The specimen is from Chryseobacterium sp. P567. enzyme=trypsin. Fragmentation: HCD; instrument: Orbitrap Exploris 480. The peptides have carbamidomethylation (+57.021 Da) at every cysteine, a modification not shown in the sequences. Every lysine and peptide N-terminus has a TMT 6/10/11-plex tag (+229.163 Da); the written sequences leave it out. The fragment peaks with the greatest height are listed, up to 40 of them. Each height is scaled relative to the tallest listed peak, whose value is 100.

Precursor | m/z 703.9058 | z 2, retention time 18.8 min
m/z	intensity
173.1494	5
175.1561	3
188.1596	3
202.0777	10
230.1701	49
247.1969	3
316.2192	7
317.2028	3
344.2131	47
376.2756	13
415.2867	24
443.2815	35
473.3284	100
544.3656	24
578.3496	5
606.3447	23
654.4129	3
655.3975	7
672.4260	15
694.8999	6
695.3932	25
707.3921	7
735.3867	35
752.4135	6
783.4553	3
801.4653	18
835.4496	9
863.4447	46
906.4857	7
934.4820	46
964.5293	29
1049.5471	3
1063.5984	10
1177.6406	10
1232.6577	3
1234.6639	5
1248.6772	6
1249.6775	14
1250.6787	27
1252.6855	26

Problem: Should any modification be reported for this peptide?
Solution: Negative.

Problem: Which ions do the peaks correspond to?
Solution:
473.3284,y2
230.1701,intact tag
344.2131,b1
934.4820,b6
863.4447,b5
443.2815,b2
735.3867,b4
964.5293,y6
695.3932,prec-NH3++
415.2867,a2
544.3656,y3
606.3447,b3
801.4653,y5
672.4260,y4
376.2756,y1
1063.5984,y7
835.4496,a5
655.3975,y4-NH3
316.2192,a1
906.4857,a6
707.3921,a4
694.8999,prec-H2O++
578.3496,a3
654.4129,y4-H2O
783.4553,y5-H2O

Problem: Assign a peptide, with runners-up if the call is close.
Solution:
1. NVYEQAPK (confidence 99%)

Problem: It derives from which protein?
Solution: Peptidase M16 (AOB46_10505, A0A0N0ZUI7, Chryseobacterium indologenes), residues 920 to 927; number of other genes with the same peptide: 2.

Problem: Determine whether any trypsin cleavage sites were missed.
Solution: No missed sites.

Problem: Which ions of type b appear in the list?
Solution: b1, b2, b3, b4, b5 and b6.

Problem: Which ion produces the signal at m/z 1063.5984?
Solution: Assignment for m/z 1063.5984: y7, i.e. the last 7 residues (VYEQAPK), charge 1+.